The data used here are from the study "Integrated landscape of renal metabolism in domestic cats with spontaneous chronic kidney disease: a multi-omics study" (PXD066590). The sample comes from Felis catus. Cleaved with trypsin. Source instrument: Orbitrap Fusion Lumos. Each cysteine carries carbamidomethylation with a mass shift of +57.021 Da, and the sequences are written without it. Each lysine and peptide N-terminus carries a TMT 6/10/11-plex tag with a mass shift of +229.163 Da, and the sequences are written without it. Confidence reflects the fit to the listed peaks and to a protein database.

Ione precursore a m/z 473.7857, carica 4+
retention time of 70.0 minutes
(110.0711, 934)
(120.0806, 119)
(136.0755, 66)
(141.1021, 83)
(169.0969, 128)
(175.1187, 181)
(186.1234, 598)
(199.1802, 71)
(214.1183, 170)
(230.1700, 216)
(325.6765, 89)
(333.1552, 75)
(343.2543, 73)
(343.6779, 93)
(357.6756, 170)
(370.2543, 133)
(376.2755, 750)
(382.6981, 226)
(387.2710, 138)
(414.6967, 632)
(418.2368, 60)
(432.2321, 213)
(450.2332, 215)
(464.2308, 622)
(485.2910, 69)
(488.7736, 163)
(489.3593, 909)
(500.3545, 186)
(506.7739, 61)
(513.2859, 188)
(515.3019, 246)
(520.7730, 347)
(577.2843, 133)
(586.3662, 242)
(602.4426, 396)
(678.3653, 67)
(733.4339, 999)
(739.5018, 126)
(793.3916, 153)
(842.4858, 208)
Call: M[+15.9949]AEHNVLLHLIK - high, 99%
Elemental formula: C80[13C]8H148N20[15N]2O21S; Calculated monoisotopic mass: 1891.1119 Da; Error: +0.9 ppm; Intensity explained: 60%; Measured neutral mass: 1891.114 Da
Labelled peaks: 110.0711 -> H immonium, 489.3593 -> y2, 376.2755 -> y1, 414.6967 -> b5^2, 464.2308 -> b6^2, 186.1234 -> internal-NV-CO, 602.4426 -> y3, 520.7730 -> b7^2, 230.1700 -> tag ion, 513.2859 -> b3-CH4SO, 357.6756 -> b4^2, 214.1183 -> internal-NV, 370.2543 -> y4^2, 577.2843 -> b3, 739.5018 -> y4